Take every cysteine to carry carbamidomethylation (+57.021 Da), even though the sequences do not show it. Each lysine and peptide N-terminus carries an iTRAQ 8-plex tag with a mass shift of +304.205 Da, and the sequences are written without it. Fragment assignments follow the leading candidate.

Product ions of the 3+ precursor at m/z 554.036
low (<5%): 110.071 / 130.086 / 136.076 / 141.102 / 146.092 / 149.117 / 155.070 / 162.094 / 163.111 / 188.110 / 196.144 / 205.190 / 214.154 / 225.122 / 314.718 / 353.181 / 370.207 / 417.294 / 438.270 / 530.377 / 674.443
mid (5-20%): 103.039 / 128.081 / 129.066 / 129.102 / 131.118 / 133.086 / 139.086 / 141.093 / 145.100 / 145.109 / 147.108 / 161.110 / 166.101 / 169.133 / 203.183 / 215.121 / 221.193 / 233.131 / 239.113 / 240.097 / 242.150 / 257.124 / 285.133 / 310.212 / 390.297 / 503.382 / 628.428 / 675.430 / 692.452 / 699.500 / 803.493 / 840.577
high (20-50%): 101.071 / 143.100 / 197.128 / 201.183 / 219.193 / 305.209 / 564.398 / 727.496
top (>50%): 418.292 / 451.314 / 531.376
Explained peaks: {"y1 +K": 451.314, "y2 +L": 564.398, "y3 +Q": 692.452, "b1 +I": 418.292, "b2 +L": 531.376, "b3 +P": 628.428, "b4 +V": 727.496, "b5 +L": 840.577, "y3-H2O": 674.443, "y3-NH3": 675.430, "y4-NH3": 803.493, "a1": 390.297, "a2": 503.382, "a4": 699.500, "PV-CO internal": 169.133, "PV internal": 197.128, "LQ-CO internal": 214.154, "LQ internal": 242.150, "QQ internal": 257.124, "LPV internal": 310.212, "LQQ internal": 370.207, "PVLQ internal": 438.270, "imm. Q": 101.071, "cleaved tag": 305.209}
Best candidate: ILPVLQQLK
Confidence: 99%
Modifications: only the fixed ones; Protein match: LD30155p (lost, Q9VN21); Position in protein: 260-268; Species: Drosophila melanogaster; Neutral mass: 1659.086 Da; Stretches of unproven order: none

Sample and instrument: Species sampled: Drosophila melanogaster. The study asks how Wolbachia (wMel) infection changes the phosphoproteome of the male reproductive system of Drosophila melanogaster, in relation to spermatogenesis. Male reproductive systems from Wolbachia-infected flies and uninfected (Wolbachia-free) flies were compared in three biological replicates each using iTRAQ labelling and phosphopeptide enrichment. The sample: material: male reproductive system (testis, accessory gland, ejaculatory duct, ejaculatory bulb); extract: TiO2 phosphopeptide enrichment; mixed conditions: Wolbachia wMel-infected and uninfected males, 3 replicates each. The proteins had been digested by trypsin. MS/MS on Q Exactive HF, fragmentation by HCD.